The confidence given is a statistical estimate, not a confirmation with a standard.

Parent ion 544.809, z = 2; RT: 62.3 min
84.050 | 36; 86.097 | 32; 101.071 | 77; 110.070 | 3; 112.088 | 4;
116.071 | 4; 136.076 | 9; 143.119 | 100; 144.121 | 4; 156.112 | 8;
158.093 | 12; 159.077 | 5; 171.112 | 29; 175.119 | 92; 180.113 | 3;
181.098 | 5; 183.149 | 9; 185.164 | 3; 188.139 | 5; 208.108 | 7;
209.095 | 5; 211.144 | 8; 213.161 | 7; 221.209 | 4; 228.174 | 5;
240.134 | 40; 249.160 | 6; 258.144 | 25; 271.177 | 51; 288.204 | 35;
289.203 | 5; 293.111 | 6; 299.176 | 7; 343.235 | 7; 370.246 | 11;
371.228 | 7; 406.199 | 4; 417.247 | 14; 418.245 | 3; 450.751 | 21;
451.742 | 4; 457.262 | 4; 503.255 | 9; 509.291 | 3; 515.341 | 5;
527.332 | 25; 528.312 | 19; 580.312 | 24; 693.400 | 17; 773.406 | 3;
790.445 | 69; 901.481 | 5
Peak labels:
m/z 175.12: y1 +R
m/z 288.20: y2 +L
m/z 417.25: y3 +E
m/z 580.31: y4 +Y
m/z 693.40: y5 +L
m/z 790.45: y6 +P
m/z 171.11: b2 +GI
m/z 299.18: b3 +Q
m/z 158.09: y1-NH3
m/z 773.41: y6-NH3
m/z 901.48: y7-NH3
m/z 450.75: y7-H2O^2
m/z 143.12: a2
m/z 271.18: a3
m/z 183.15: int PL-CO
m/z 211.14: int PL
m/z 406.20: int LYE
m/z 503.26: int PLYE
m/z 86.10: imm(L/I)
m/z 101.07: imm(Q)
m/z 112.09: imm(R-NH3)
m/z 136.08: imm(Y)
m/z 144.12: a2+i
Rank 1: GIQPLYELR (0.99)
Molecular formula: C50H81N13O14
Cleavages seen: 7 of 8
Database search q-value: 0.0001
Protein match: ATP synthase gamma chain (atpG, Q97PT5)
Precursor neutral mass: 1087.603 Da

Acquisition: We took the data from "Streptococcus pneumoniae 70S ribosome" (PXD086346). The sample was prepared from Streptococcus pneumoniae TIGR4. The protease used was trypsin. Spectrometer: Q Exactive HF.